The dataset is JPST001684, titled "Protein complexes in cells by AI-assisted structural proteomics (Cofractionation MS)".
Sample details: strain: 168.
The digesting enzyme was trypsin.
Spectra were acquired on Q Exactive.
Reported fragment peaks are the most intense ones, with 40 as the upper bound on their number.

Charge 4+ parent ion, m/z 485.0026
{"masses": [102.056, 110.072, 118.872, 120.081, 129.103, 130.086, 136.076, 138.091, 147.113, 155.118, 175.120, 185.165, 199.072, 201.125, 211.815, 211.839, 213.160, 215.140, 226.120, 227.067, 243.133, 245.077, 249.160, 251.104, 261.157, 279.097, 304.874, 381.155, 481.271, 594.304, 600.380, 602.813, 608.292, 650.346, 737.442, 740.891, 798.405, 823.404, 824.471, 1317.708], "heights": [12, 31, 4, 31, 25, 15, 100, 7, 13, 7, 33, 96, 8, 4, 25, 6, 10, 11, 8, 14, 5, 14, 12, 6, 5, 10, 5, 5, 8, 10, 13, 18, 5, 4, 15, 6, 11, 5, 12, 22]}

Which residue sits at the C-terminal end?
Arginine (R).

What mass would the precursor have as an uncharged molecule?
In daltons, 1935.981, from (m/z − 1.00728) × 4.

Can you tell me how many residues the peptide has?
16 residues long.

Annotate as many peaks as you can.
175.12 [y1 +R], 600.38 [y5], 737.44 [y6 +H], 824.47 [y7 +S], 481.27 [y8 2+ +H], 602.81 [y10 2+ +NE], 1317.71 [y11 +L], 740.89 [y12 2+ +Y], 798.41 [y13 2+ +D], 213.16 [b2 +VI], 594.30 [y10-NH3 2+], 650.35 [y11-H2O 2+], 185.17 [a2], 215.14 [int IE-CO], 227.07 [int ED-H2O], 243.13 [int IE], 245.08 [int ED], 251.10 [int DY-CO], 279.10 [int DY], 381.16 [int NEH], 102.06 [E immonium], 110.07 [H immonium], 136.08 [Y immonium]

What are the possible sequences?
VIEDYLNEHSHAQLIR
How sure: very strong

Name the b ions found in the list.
b2.

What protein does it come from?
Transcriptional regulator ManR (manR, O31644), residues 45 to 60.

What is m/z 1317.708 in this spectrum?
At m/z 1317.708 the ion is y11, which denotes the last 11 residues (LNEHSHAQLIR), charge 1+.